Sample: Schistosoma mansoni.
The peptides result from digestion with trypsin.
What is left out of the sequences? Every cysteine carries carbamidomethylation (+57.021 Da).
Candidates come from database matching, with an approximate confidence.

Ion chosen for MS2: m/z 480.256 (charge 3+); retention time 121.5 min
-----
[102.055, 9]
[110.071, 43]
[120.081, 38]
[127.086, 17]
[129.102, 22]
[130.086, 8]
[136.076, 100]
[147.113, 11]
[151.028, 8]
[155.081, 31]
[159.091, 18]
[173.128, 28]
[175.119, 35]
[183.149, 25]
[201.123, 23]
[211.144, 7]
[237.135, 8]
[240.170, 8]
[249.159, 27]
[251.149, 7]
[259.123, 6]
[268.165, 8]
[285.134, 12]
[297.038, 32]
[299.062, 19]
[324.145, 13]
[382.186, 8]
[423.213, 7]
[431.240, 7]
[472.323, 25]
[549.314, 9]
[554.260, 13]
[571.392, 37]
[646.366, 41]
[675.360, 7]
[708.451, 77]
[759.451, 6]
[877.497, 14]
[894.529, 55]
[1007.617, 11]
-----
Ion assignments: 147.113 = y1 +K, 431.240 = y3 +HF, 675.360 = y5 +PF, 554.260 = b4, 129.102 = y1-H2O, 130.086 = y1-NH3, 382.186 = internal PFH, 110.071 = immonium H, 120.081 = immonium F, 136.076 = immonium Y
ID: KYDFPLPFHFK
Posterior probability: 0.90
Molecular formula: C74H99N15O15; Calculated mass: 1437.7445 Da; Matched intensity: 29%; Cleavages seen: 4 of 10; Observed mass: 1437.746 Da; Order not shown by the fragments: K1-F4, P5-L6, P7-F8, H9-F10
Further peaks fit a co-eluting peptide: IYGPIWHVVVVR/3 at m/z 479.95, with 175.119 = y1, 472.323 = y4, 571.392 = y5, 708.451 = y6, 894.529 = y7, 1007.617 = y8